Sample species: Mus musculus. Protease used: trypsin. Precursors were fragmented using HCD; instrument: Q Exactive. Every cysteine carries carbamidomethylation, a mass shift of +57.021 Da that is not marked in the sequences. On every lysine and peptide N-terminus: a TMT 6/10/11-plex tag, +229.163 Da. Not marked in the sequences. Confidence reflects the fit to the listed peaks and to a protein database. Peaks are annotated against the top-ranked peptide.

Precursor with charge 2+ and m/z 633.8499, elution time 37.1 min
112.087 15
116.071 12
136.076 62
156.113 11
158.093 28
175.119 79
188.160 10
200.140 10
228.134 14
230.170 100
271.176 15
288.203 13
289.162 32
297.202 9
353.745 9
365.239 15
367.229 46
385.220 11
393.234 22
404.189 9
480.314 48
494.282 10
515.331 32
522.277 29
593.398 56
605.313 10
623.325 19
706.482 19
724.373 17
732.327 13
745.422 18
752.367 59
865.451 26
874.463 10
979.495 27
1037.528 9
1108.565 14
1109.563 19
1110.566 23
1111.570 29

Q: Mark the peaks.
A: [(112.087, "Imm-R-NH3"), (136.076, "Imm-Y"), (158.093, "y(1)-NH3+"), (175.119, "y(1)+"), (200.140, "int LN-CO"), (228.134, "int LN"), (230.170, "tag ion"), (271.176, "y(2)-NH3+"), (288.203, "y(2)+"), (365.239, "a(1)+"), (385.220, "y(3)-NH3+"), (393.234, "b(1)+"), (494.282, "a(2)+"), (515.331, "y(4)+"), (522.277, "b(2)+"), (605.313, "b(3)-H2O+"), (623.325, "b(3)+"), (724.373, "a(4)+"), (745.422, "y(6)+"), (752.367, "b(4)+"), (865.451, "b(5)+"), (874.463, "y(7)+"), (979.495, "b(6)+")]

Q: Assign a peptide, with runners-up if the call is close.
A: YETELNLR
Confidence: 99%
Competing matches: nothing close
Another precursor seems to contribute: HILIYSDVAQEDGGR, 3+, precursor 634.67. Ions: y(3)+ 289.162, y(4)+ 404.189, b(2)+ 480.314, b(3)+ 593.398, b(4)+ 706.482, y(7)+ 732.327